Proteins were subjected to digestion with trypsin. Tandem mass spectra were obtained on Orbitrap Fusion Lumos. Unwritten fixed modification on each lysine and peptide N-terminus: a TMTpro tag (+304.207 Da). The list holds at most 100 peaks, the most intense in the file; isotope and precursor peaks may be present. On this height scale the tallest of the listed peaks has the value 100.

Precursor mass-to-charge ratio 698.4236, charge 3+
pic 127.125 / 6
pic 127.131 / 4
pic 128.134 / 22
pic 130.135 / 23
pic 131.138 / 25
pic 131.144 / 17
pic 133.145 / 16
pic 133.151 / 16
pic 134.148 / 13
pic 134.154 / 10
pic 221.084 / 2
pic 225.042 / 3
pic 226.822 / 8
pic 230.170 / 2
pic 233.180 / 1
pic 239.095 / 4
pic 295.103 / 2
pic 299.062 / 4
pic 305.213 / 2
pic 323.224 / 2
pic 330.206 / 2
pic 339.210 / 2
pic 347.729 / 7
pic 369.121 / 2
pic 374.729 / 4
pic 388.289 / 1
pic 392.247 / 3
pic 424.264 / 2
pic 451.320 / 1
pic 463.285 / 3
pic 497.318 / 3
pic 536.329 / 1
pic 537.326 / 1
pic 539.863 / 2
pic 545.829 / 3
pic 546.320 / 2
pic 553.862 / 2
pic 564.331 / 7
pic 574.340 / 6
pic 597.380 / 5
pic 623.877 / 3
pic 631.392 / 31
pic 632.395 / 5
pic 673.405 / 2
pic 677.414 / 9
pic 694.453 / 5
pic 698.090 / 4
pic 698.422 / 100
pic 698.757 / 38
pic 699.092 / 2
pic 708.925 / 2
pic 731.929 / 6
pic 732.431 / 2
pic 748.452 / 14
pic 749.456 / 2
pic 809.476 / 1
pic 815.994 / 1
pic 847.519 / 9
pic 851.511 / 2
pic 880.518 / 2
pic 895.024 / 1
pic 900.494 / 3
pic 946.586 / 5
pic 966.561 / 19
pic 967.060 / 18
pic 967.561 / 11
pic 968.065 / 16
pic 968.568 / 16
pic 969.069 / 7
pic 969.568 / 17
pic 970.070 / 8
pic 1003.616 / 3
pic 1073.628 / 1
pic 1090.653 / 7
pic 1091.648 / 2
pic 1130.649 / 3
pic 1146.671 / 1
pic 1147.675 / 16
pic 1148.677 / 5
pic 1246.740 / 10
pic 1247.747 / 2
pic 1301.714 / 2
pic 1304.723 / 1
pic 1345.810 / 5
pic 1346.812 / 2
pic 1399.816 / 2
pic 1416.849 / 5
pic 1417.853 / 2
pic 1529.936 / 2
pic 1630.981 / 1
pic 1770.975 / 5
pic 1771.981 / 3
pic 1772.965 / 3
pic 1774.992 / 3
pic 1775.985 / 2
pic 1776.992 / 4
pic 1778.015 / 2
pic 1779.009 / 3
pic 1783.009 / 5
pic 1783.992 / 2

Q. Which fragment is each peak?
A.
- y3+ +SKR, 694.453
- y3++, 347.729
- y4+ +D, 809.476
- y5+ +A, 880.518
- y7+ +PL, 1090.653
- y7++, 545.829
- y8+ +G, 1147.675
- y8++, 574.340
- y9+ +V, 1246.740
- y9++, 623.877
- y10+ +V, 1345.810
- y10++, 673.405
- y11+ +A, 1416.849
- y11++, 708.925
- y12+ +I, 1529.936
- y13+ +T, 1630.981
- y13++, 815.994
- y14++ +A, 851.511
- b1+ +S, 392.247
- b2+ +A, 463.285
- b3+ +T, 564.331
- b4+ +I, 677.414
- b5+ +A, 748.452
- b6+ +V, 847.519
- b7+ +V, 946.586
- b8+ +G, 1003.616
- b12+, 1399.816
- y7-NH3+, 1073.628
- y8-NH3+, 1130.649
- b3-H2O+, 546.320
- prec+++, 698.422
- whole tag, 305.213
- tag reporter, 127.125
- tag reporter, 127.131
- tag reporter, 128.134
- tag reporter, 130.135
- tag reporter, 131.138
- tag reporter, 131.144
- tag reporter, 133.145
- tag reporter, 133.151
- tag reporter, 134.148
- tag reporter, 134.154
- prec+++ isotope, 698.757
- prec+++ 2nd isotope, 699.092
- b5+ isotope, 749.456
- y7+ isotope, 1091.648
- y8+ isotope, 1148.677
- y9+ isotope, 1247.747
- y10+ isotope, 1346.812
- y11+ isotope, 1417.853

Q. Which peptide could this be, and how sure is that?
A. SATIAVVGPLADSKR [99%]

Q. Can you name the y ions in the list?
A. y3, y4, y5, y7, y8, y9, y10, y11, y12, y13 and y14.

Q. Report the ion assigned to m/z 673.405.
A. Peak m/z 673.405 -> y10++: the last 10 residues (VVGPLADSKR), charge 2+.

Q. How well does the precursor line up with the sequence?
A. The m/z should be 698.4240 in theory, so the error is -0.6 ppm.

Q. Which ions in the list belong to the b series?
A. b1, b2, b3, b4, b5, b6, b7, b8 and b12.